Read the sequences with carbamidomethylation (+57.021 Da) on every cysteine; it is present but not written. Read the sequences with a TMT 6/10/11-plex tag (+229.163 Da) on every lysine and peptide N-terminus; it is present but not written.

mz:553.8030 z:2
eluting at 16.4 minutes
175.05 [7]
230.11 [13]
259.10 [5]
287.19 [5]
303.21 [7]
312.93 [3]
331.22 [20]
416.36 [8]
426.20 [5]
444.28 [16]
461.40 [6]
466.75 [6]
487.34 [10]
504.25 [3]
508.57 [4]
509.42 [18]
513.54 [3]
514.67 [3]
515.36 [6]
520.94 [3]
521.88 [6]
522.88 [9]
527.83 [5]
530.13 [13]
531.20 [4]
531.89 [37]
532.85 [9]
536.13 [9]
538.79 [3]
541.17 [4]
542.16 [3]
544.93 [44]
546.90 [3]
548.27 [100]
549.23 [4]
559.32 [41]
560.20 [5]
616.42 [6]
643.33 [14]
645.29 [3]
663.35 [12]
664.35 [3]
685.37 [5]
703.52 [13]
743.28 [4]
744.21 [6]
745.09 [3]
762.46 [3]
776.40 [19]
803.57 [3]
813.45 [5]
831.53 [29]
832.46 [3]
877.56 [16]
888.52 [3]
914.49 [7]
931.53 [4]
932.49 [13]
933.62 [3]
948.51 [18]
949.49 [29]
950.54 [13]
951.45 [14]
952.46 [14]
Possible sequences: {"TIDGSQTR": 0.99}
PTMs: only the fixed ones | Formula: C42[13C]4H80N13[15N]O17 | Mass error: -1.4 ppm | Bonds covered: 7 of 7 | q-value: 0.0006 | Protein match: E3 ubiquitin-protein ligase UHRF2 (Uhrf2, Q7TMI3) | Observed mass: 1105.591 Da | Stretches of unproven order: none
Identified fragments: y_1 = 175.05 | y_2-NH3 = 259.10 | a_1 = 303.21 | b_1 = 331.22 | a_2 = 416.36 | b_2-H2O = 426.20 | b_2 = 444.28 | p-H2O²⁺ = 544.93 | y_5 = 548.27 | y_5 M+1 = 549.23 | b_3 = 559.32 | b_3 M+1 = 560.20 | b_4 = 616.42 | y_6-H2O = 645.29 | y_6 = 663.35 | y_6 M+1 = 664.35 | b_5-H2O = 685.37 | b_5 = 703.52 | y_7 = 776.40 | b_6-H2O = 813.45 | b_6 = 831.53 | b_6 M+1 = 832.46 | b_7-H2O = 914.49 | b_7 = 932.49 | b_7 M+1 = 933.62

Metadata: Source organism: Mus musculus. The proteins had been digested by trypsin. Data were collected with CID fragmentation on Orbitrap Fusion Lumos. Fragment m/z values are accurate only to about 0.5.